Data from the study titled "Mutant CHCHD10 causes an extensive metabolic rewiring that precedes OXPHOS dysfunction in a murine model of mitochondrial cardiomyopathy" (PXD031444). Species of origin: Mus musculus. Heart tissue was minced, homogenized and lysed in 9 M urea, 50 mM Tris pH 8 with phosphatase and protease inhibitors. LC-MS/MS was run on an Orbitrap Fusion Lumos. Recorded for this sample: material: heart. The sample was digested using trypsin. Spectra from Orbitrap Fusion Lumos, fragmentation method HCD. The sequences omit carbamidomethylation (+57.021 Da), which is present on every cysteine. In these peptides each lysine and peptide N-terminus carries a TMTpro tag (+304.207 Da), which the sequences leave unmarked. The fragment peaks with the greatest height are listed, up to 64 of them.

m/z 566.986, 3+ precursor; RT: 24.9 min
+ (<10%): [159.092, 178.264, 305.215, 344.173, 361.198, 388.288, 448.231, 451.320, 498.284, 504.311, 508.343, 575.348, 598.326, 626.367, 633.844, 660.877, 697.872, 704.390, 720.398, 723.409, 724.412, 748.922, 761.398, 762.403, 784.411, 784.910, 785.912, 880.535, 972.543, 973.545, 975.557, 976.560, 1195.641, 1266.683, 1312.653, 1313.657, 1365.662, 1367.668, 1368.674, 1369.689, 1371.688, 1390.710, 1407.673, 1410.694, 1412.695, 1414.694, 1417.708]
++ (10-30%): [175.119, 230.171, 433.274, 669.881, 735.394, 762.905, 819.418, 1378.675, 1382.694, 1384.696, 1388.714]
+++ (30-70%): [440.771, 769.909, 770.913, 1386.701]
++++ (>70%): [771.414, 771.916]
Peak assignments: [(175.119, "y1"), (361.198, "y2"), (448.231, "y3"), (880.535, "y4"), (440.771, "y4++"), (498.284, "y5++"), (1195.641, "y7"), (598.326, "y7++"), (1266.683, "y8"), (633.844, "y8++"), (433.274, "b1"), (504.311, "b2"), (575.348, "b3"), (704.390, "b4"), (819.418, "b5"), (626.367, "b6++"), (669.881, "b7++"), (344.173, "y2-NH3"), (660.877, "b7-H2O++"), (159.092, "W immonium"), (305.215, "tag ion")]
Ranked matches:
  QAAEDKSWR [99%]
Matched intensity: 25%
Backbone bonds with an ion: 8 of 8
Order taken from the database: none